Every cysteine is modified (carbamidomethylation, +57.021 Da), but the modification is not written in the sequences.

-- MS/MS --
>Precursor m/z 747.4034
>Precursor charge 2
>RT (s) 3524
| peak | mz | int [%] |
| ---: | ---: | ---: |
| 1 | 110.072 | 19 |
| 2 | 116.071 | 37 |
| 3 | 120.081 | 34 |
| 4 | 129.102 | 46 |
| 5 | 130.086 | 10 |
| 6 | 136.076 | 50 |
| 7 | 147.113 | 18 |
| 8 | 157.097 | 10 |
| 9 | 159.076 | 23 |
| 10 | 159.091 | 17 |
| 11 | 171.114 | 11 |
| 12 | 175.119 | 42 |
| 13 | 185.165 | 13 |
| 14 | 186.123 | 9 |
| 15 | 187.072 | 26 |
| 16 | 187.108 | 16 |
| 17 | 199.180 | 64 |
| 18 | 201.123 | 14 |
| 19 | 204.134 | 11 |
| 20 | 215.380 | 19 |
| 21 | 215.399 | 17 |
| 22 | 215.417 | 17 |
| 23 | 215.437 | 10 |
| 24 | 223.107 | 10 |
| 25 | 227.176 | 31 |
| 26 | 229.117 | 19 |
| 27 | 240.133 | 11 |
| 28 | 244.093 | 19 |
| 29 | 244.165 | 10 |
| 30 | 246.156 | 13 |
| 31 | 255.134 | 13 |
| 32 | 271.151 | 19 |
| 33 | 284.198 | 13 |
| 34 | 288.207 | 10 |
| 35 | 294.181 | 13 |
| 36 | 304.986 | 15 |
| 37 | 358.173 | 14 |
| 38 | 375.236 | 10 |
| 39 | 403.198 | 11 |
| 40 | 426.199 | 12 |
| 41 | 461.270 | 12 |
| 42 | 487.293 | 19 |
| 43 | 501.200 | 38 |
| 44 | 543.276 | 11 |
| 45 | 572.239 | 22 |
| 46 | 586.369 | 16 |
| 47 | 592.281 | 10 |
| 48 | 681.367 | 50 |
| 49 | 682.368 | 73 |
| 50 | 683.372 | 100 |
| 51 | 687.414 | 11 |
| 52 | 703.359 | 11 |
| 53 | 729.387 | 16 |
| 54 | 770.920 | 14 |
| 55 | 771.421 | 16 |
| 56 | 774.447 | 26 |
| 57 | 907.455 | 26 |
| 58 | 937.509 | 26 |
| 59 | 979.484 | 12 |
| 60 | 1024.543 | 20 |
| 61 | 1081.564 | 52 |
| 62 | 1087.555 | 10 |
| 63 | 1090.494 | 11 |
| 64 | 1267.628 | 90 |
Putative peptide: ILGEGSYSTVQLAR - 0.99
Mods: none; Elemental formula: C65H108N18O22; Calculated mass: 1492.7886 Da; Mass error: +2.5 ppm; Explained intensity: 32%; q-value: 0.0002; Measured neutral mass: 1492.792 Da; Order not shown by the fragments: V10-L12
Assigned peaks: 136.076 [imm. Y] | 175.119 [y1] | 199.180 [a2] | 227.176 [b2] | 244.093 [internal-GEG] | 246.156 [y2] | 284.198 [b3] | 586.369 [y5] | 687.414 [y6] | 774.447 [y7] | 937.509 [y8] | 1024.543 [y9] | 1081.564 [y10] | 1267.628 [y12]

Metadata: Cleaved with trypsin. Which instrument and fragmentation? Q Exactive HF-X and HCD.